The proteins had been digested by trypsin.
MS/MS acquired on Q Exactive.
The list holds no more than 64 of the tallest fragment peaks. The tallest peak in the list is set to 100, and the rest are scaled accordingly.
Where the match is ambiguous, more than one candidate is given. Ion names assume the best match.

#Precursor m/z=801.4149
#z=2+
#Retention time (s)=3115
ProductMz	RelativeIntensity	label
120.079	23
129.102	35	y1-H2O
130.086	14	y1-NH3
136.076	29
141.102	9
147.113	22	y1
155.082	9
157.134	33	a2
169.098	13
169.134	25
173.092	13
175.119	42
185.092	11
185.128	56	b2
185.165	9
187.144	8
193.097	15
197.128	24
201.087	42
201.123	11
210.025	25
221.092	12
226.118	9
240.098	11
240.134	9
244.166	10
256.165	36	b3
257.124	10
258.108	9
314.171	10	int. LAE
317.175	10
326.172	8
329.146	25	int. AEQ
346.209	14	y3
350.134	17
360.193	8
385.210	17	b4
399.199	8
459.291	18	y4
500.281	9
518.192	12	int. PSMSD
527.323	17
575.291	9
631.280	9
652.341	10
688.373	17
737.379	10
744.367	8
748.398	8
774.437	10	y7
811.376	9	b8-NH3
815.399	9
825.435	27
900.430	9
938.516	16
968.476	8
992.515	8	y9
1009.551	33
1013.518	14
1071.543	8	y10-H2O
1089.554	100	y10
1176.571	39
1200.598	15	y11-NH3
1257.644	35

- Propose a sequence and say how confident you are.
  ALAEQPSMSDILAQK (99%)

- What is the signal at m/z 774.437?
  The m/z 774.437 peak is y7, meaning the last 7 residues (SDILAQK), charge 1+.